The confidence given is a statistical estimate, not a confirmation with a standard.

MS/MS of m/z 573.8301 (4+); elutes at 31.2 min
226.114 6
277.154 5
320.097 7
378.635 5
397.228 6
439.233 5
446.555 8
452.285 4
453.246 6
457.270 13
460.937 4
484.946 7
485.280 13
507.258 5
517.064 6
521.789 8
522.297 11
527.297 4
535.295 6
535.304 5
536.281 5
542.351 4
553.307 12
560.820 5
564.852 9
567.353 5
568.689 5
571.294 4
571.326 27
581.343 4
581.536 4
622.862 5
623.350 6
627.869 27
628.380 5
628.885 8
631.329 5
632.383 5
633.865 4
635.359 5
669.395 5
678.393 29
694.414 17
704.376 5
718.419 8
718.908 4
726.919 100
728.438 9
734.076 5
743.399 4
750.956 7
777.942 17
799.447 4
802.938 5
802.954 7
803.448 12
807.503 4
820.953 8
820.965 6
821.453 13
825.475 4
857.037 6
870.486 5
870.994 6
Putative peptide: QKAPQVSTPTLVEAARNLGRVG
Assignment confidence: 90%
Competing matches: none found
Calculated monoisotopic mass: 2291.2710 Da
Precursor error: +8.9 ppm
Bonds covered: 9 of 21
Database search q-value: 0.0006
Source protein: Albumin (Alb, P07724)
Taxon: Mus musculus
Observed mass: 2291.291 Da
Order not shown by the fragments: Q1-P4, S7-T8, A14-G22
Labelled peaks: {"277.154": "b5²⁺", "457.270": "y9²⁺", "484.946": "y14³⁺", "521.789": "y10²⁺", "535.295": "b5-H2O", "536.281": "b5-NH3", "553.307": "b5", "571.326": "y11²⁺", "623.350": "y18³⁺", "627.869": "y12²⁺", "635.359": "b6-NH3", "669.395": "y13-H2O²⁺", "678.393": "y13²⁺", "726.919": "y14²⁺", "820.953": "y16²⁺", "821.453": "y16²⁺+i", "825.475": "y8-NH3", "870.486": "y17²⁺", "870.994": "y17²⁺+i"}

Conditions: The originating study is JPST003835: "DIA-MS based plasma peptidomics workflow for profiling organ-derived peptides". The origin of the sample is Mus musculus. The sample: material: kidney; extract: endogenous peptide extract. Undigested sample; no protease applied. The instrument used was timsTOF HT.